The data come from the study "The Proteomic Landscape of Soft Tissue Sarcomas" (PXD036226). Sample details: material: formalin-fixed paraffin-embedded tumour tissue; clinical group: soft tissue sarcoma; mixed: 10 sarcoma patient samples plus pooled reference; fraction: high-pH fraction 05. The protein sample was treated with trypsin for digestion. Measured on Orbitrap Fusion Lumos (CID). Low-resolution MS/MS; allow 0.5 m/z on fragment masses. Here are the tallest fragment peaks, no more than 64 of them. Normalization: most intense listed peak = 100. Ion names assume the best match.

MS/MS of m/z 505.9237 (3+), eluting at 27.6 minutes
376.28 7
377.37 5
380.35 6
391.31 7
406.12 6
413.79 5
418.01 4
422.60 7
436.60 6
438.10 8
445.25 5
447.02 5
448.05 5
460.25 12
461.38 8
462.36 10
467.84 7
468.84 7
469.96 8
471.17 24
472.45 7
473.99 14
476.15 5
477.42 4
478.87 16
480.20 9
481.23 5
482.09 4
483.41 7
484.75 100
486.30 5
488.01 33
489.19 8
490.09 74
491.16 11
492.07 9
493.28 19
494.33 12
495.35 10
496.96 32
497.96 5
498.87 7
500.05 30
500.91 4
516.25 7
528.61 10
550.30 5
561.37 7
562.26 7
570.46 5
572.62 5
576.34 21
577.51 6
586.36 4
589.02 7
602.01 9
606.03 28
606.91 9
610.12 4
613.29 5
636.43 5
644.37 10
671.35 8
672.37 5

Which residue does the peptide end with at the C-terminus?
R, that is, arginine.

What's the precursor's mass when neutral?
1514.749 Da, which is the difference m/z − 1.00728 multiplied by 3.

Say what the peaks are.
* 644.37 = y(5)
* 460.25 = b(2) +[+229.1629]-DD
* 500.05 = precursor-H2O(3+)

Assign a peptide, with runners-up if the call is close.
[+229.1629]-DDM[+15.9949]QHQVLER
Chance of being right: 0.99
Runners-up: n/a